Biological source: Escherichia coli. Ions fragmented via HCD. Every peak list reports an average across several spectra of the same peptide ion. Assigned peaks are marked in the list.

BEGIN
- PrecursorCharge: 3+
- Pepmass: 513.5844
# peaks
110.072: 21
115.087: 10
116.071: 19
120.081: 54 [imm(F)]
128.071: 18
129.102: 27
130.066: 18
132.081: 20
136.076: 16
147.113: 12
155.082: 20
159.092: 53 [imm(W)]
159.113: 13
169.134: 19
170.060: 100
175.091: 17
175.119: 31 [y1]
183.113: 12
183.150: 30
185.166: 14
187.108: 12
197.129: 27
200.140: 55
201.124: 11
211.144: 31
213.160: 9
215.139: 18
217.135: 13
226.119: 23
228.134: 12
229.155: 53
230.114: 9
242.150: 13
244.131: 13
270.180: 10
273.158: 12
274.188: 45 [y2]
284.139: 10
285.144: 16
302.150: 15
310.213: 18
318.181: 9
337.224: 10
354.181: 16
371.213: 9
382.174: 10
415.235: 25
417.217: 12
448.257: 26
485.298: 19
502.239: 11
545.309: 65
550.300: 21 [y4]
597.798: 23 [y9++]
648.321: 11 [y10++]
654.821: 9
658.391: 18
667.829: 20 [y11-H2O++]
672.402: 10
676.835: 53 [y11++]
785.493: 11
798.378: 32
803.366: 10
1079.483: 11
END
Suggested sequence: WGTPREFDFEVR (near certain)
Mods: none | Calculated mass: 1537.7314 Da | Matched intensity: 22% | Bonds covered: 6 of 11 | Organism: Escherichia coli | Order not shown by the fragments: P4-D8, F9-E10